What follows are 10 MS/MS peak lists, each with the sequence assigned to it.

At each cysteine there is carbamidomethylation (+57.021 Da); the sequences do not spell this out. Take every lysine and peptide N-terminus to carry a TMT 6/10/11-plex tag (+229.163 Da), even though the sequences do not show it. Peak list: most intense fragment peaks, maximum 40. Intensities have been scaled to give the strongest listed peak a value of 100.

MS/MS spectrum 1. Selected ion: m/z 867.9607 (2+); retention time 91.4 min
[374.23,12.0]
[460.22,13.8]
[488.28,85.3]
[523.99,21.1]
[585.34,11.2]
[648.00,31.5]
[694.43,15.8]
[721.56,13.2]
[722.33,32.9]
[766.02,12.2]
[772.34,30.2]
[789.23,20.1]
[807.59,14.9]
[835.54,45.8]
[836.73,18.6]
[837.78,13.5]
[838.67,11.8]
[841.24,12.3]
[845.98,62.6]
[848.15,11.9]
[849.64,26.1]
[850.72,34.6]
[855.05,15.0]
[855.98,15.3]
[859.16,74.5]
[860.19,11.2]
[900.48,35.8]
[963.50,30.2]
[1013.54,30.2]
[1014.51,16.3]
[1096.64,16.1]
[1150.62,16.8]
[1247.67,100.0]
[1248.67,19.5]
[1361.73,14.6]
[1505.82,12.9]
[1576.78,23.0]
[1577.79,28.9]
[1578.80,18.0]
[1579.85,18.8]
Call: GSNPHLQTFTFTR
Conf.: 99%
Alternative assignments: none
Mods: only the fixed ones; Molecular formula: C75[13C]4H120N21[15N]O22; From protein: Extended synaptotagmin-1 (ESYT1, Q9BSJ8)
Fragment annotation: 1247.67: y10 | 488.28: b3 | 859.16: parent-H2O++ | 835.54: b6 | 900.48: y7 | 722.33: b5 | 963.50: b7 | 1013.54: y8 | 772.34: y6 | 1248.67: y10 13C | 836.73: b6 13C | 1150.62: y9 | 1014.51: y8 13C | 694.43: a5 | 1361.73: y11 | 460.22: a3 | 374.23: b2 | 585.34: b4

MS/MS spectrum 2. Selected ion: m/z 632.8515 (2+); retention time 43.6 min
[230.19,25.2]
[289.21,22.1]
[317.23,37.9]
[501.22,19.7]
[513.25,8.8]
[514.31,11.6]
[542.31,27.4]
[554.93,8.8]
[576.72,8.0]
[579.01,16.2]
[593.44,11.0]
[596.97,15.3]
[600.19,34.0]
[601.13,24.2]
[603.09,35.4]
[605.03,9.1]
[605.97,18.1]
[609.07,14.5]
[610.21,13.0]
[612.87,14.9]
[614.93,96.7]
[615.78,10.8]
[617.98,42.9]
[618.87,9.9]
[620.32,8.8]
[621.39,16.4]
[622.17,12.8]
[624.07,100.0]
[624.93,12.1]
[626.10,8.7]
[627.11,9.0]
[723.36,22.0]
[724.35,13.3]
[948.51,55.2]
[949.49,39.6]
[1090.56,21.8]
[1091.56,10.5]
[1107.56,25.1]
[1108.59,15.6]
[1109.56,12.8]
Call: SPQPLGGSHR
Conf.: 99%
Alternative assignments: none
Mods: only the fixed ones; Molecular formula: C51[13C]4H90N17[15N]O16; From protein: Linker for activation of T-cells family member 1 (LAT, O43561)
Fragment annotation: 624.07: parent-H2O++ | 948.51: y9 | 949.49: y9 13C | 317.23: b1 | 542.31: b3 | 289.21: a1 | 723.36: y7 | 1090.56: b9 | 621.39: b4-H2O | 724.35: y7 13C | 514.31: a3 | 1091.56: b9 13C | 513.25: y5

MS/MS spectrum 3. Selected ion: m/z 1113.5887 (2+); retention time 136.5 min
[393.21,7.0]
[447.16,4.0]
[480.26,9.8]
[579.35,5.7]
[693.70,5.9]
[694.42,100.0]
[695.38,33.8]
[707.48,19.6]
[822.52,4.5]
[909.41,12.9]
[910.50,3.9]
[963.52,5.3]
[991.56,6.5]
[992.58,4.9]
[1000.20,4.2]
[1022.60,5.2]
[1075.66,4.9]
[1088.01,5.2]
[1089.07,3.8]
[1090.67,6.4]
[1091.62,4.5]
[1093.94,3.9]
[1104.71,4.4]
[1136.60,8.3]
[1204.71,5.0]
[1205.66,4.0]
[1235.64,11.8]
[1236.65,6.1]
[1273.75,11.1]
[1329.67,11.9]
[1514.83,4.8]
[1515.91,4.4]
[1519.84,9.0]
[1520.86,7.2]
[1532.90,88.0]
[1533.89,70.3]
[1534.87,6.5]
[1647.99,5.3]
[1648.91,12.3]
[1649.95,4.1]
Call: YSVDPSIVNISDEMAK
Conf.: 99%
Alternative assignments: none
Mods: only the fixed ones; Molecular formula: C92[13C]8H162N20[15N]2O32S
Fragment annotation: 694.42: b4 | 1532.90: y12 | 1533.89: y12 13C | 695.38: b4 13C | 707.48: y4 | 909.41: y6 | 1648.91: b13 | 1235.64: y9 | 480.26: b2 | 1519.84: b12 | 1136.60: y8 | 1520.86: b12 13C | 393.21: b1 | 991.56: b7 | 1090.67: b8 | 1236.65: y9 13C | 579.35: b3 | 963.52: a7 | 1647.99: y13 | 1022.60: y7 | 1204.71: b9 | 992.58: b7 13C | 1514.83: y12-H2O | 822.52: y5 | 1091.62: b8 13C | 1104.71: parent-H2O++ | 1649.95: b13 13C | 1205.66: b9 13C | 910.50: y6 13C

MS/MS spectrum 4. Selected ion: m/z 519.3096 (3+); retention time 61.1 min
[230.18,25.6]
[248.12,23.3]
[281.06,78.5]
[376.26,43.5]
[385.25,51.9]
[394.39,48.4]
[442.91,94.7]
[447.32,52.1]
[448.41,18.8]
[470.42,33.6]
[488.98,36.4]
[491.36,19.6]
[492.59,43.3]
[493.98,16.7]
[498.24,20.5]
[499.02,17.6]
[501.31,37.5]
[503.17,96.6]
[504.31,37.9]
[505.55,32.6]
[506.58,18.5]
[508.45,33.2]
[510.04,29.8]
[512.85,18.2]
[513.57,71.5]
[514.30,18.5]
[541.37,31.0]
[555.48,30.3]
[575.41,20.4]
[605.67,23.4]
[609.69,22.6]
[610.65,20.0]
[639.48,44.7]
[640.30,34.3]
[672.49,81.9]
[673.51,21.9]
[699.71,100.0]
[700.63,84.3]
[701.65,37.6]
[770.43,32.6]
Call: RIACGPPQAK
Conf.: 99%
Alternative assignments: none
Mods: only the fixed ones; Molecular formula: C62[13C]8H120N18[15N]2O17S; From protein: Protein PRRC2C (PRRC2C, Q9Y520)
Fragment annotation: 442.91: b6++ | 672.49: y4 | 513.57: parent-H2O+++ | 447.32: y2 | 385.25: y5++ | 394.39: b5++ | 376.26: y1 | 555.48: b8++ | 673.51: y4 13C | 575.41: y3 | 491.36: b7++ | 448.41: y2 13C | 493.98: y7++

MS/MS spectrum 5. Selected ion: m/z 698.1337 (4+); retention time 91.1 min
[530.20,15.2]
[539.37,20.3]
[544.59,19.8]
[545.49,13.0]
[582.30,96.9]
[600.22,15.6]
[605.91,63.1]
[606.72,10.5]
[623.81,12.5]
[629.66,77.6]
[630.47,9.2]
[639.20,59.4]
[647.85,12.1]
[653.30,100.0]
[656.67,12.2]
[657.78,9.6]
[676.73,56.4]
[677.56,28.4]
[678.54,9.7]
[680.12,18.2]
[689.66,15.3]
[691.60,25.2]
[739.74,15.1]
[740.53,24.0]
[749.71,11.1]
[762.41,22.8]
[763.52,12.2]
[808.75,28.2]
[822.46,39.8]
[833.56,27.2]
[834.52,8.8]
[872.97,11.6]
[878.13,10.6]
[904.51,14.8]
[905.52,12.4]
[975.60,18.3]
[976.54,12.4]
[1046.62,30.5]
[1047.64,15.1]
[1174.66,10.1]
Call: RSPVSPQLQQQHQAAAAAFLQQR
Conf.: 99%
Alternative assignments: none
Mods: only the fixed ones; Molecular formula: C118[13C]4H198N39[15N]O35; From protein: Cytoplasmic polyadenylation element-binding protein 2 (CPEB2, Q7Z5Q1)
Fragment annotation: 653.30: b16+++ | 582.30: b13+++ | 629.66: b15+++ | 605.91: b14+++ | 676.73: b17+++ | 1046.62: y10 | 808.75: b12++ | 833.56: y7 | 762.41: y6 | 975.60: y9 | 1047.64: y10 13C | 904.51: y8 | 976.54: y9 13C | 763.52: y6 13C | 656.67: y12++ | 1174.66: y11 | 834.52: y7 13C

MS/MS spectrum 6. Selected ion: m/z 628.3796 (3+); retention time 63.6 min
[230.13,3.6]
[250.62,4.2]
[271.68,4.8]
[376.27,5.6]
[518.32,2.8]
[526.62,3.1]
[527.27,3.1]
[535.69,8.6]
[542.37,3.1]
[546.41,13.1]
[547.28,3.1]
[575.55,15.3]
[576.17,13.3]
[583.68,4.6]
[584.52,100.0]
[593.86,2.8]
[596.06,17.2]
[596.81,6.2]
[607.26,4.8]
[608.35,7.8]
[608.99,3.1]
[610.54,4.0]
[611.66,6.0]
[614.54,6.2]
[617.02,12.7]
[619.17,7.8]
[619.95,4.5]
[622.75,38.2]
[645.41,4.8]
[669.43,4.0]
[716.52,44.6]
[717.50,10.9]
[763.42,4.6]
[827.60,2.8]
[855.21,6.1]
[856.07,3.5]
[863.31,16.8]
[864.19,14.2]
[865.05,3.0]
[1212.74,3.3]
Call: RREPVGQDAVGLK
Conf.: 99%
Alternative assignments: none
Mods: only the fixed ones; Molecular formula: C76[13C]8H145N23[15N]2O23; From protein: Neurogenic locus notch homolog protein 2 (NOTCH2, Q04721)
Fragment annotation: 584.52: b8++ | 716.52: y5 | 622.75: parent-H2O+++ | 575.55: b8-H2O++ | 576.17: b8-NH3++ | 546.41: y3 | 717.50: y5 13C | 376.27: y1 | 645.41: y4 | 271.68: b2++ | 669.43: b10++ | 1212.74: y10 | 542.37: b2 | 547.28: y3 13C

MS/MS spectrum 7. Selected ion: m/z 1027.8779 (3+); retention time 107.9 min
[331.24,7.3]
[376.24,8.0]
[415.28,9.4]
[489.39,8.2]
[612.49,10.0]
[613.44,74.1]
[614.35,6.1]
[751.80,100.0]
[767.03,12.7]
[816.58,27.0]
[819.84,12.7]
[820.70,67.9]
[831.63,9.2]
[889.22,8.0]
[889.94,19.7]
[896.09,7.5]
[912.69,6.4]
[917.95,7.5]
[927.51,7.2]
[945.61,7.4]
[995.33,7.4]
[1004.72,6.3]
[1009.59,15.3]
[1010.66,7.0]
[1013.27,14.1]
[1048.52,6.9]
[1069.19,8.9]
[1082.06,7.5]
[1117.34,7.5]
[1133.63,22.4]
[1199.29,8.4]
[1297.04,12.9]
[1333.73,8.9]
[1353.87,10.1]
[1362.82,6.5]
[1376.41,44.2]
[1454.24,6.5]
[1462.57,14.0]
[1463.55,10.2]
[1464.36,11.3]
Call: TPQEYAEGSVEETKEEPTEIK
Conf.: 99%
Alternative assignments: none
Mods: only the fixed ones; Molecular formula: C126[13C]12H220N27[15N]3O48; From protein: Very large A-kinase anchor protein (CRYBG3, Q68DQ2)
Fragment annotation: 1376.41: y20++ | 816.58: y5 | 1133.63: b16++ | 1297.04: b19++ | 1353.87: b20++ | 831.63: y10++ | 1069.19: b15++ | 1199.29: y17++ | 489.39: y2 | 376.24: y1 | 917.95: y20+++ | 896.09: y11++ | 1082.06: y15++ | 331.24: b1 | 927.51: y6-H2O | 1048.52: b7 | 1004.72: b14++

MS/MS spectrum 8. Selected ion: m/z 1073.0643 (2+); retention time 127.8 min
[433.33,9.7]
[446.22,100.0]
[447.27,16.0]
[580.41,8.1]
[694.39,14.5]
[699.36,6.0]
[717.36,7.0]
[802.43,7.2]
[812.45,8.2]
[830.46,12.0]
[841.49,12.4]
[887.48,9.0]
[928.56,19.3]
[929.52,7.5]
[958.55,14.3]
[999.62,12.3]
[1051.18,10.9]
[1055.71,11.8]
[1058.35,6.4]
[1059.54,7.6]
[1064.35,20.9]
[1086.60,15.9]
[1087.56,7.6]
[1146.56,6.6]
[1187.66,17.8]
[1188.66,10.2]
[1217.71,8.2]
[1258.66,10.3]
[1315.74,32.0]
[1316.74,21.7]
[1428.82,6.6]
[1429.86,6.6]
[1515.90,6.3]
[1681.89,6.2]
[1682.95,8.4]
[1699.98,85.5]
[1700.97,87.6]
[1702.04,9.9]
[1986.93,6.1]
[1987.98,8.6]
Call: TDPSSLGATSASFNFGK
Conf.: 99%
Alternative assignments: none
Mods: only the fixed ones; Molecular formula: C89[13C]8H151N21[15N]2O31; From protein: Nuclear pore complex protein Nup50 (NUP50, Q9UKX7)
Fragment annotation: 446.22: b2 | 1700.97: y15 13C | 1699.98: y15 | 1315.74: y11 | 1316.74: y11 13C | 1064.35: parent-H2O++ | 928.56: y6 | 1187.66: y9 | 447.27: b2 13C | 1086.60: y8 | 694.39: y4 | 958.55: b8 | 841.49: y5 | 999.62: y7 | 830.46: b6 | 1258.66: y10 | 1188.66: y9 13C | 433.33: y2 | 887.48: b7 | 1682.95: y15-NH3 | 812.45: b6-H2O | 1217.71: b11 | 580.41: y3 | 1059.54: b9 | 1087.56: y8 13C | 929.52: y6 13C | 802.43: a6 | 717.36: b5 | 1146.56: b10 | 1429.86: y12 13C | 1428.82: y12 | 1515.90: y13 | 1681.89: y15-H2O | 699.36: b5-H2O

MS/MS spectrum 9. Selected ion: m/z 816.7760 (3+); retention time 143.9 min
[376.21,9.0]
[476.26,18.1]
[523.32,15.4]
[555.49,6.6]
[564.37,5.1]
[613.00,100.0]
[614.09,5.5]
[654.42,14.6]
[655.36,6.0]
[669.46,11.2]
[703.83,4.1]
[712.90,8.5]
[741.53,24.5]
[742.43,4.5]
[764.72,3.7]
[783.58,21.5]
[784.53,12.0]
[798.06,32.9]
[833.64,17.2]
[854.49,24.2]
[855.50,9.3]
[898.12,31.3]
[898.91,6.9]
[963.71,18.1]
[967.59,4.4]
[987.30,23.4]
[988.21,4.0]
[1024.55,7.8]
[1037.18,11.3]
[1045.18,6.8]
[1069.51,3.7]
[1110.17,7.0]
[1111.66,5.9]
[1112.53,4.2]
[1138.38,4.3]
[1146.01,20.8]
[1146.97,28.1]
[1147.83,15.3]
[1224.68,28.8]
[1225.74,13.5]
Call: MDFKEDLSGIAEMFK
Conf.: 99%
Alternative assignments: none
Mods: only the fixed ones; Molecular formula: C102[13C]12H181N20[15N]3O31S2; From protein: Proliferation marker protein Ki-67 (MKI67, P46013)
Fragment annotation: 613.00: y9++ or b6++ | 798.06: b10++ | 898.12: b12++ | 1224.68: b6 or y9 | 741.53: b9++ | 854.49: y5 | 987.30: y13++ | 783.58: y4 | 476.26: b2 | 963.71: b13++ | 833.64: b11++ | 523.32: y2 | 654.42: y3 | 784.53: y4 13C | 1037.18: b14++ | 669.46: b7++ | 855.50: y5 13C | 376.21: y1 | 712.90: b8++ | 1024.55: y7 | 555.49: b5++ | 655.36: y3 13C | 1111.66: y8 | 967.59: y6 | 1112.53: y8 13C | 703.83: b8-H2O++

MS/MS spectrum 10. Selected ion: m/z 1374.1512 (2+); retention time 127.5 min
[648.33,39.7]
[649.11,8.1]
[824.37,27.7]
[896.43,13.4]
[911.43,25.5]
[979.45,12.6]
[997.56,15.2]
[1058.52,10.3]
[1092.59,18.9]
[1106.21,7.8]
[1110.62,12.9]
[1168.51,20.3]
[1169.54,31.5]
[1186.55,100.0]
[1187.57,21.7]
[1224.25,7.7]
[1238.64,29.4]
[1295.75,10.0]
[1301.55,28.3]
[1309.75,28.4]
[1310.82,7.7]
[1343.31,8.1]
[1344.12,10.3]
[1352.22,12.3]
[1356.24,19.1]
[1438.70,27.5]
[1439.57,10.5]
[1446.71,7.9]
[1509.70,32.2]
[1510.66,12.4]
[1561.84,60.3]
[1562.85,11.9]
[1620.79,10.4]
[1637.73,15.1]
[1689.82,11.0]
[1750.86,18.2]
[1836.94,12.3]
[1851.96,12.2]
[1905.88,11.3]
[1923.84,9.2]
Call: AMTDTFTLQAHDQFSPFSSSSGR
Conf.: 99%
Alternative assignments: none
Mods: only the fixed ones; Molecular formula: C116[13C]4H180N31[15N]O40S; From protein: Methylcrotonoyl-CoA carboxylase subunit alpha, mitochondrial (MCCC1, Q96RQ3)
Fragment annotation: 1186.55: y11 | 1561.84: b12 | 648.33: b4 | 1509.70: y14 | 1169.54: y11-NH3 | 1238.64: b9 | 1309.75: b10 | 1301.55: y12 | 824.37: y8 | 1438.70: y13 | 911.43: y9 | 1187.57: y11 13C | 1168.51: y11-H2O | 1092.59: b8-H2O | 1750.86: y16 | 997.56: b7 | 1637.73: y15 | 896.43: b6 | 1110.62: b8 | 979.45: b7-H2O | 1510.66: y14 13C | 1836.94: b14 | 1851.96: y17 | 1562.85: b12 13C | 1905.88: b15-H2O | 1689.82: b13 | 1439.57: y13 13C | 1620.79: y15-NH3 | 1058.52: y10 | 1923.84: b15 | 1446.71: b11 | 1224.25: y22++ | 1310.82: b10 13C

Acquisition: Species of origin: Homo sapiens. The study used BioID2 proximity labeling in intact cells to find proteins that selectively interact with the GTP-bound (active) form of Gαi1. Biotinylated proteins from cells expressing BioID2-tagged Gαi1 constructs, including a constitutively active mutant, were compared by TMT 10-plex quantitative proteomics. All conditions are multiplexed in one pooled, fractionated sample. Reduction with DTT, chloroacetamide alkylation, trypsin digestion, C18 desalting, TMT10plex labeling, pooled, high-pH reversed-phase fractionation into 8 fractions; nano-LC C18 50 cm, Orbitrap Fusion, multinotch SPS-MS3 quantitation. Enzyme used for proteolysis: trypsin. Measured on Orbitrap Fusion (CID). Fragment m/z values are accurate only to about 0.5.